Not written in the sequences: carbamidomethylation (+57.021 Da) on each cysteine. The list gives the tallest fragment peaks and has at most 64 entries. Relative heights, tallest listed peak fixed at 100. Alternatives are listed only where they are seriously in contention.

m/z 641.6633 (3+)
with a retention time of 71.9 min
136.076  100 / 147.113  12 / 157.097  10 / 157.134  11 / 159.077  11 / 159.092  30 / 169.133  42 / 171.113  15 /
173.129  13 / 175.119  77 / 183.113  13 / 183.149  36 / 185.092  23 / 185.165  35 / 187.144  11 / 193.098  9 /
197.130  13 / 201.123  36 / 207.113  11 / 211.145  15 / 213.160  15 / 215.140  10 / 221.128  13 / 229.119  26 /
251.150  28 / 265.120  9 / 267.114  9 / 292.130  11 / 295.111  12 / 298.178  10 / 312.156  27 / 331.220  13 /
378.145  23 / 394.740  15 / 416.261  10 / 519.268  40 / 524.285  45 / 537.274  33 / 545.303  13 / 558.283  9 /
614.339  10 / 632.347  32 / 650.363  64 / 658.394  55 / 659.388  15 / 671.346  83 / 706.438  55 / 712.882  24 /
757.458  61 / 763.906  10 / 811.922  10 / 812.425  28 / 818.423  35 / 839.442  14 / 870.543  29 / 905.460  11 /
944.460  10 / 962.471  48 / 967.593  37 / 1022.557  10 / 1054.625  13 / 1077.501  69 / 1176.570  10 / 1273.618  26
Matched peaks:
y1	175.119
y4	524.285
y5	671.346
y6	818.423
y7	905.460
y8	962.471
y9	1077.501
y10	1176.570
y11	1273.618
y15^3+	558.283
b2	251.150
b5	537.274
b6	650.363
y8-H2O	944.460
b5-H2O	519.268
b6-H2O	632.347
internal GSF	292.130
internal PVD	312.156
Top candidate: IHGQTIPVDGSFFTFTR (prob. 99%)
PTMs: none | Precursor error: -0.3 ppm | Explained intensity: 40% | Protein's organism: Dreissena polymorpha
Probably co-isolated: IDSPLVLEQLR [z=2] - b2 229.119, y3 416.261, y4 545.303, y5 658.394, y6 757.458, y7 870.543, y8 967.593, y9 1054.625

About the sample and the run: The origin of the sample is Dreissena polymorpha. Proteolytic enzyme: trypsin. Analysis was carried out on Q Exactive HF.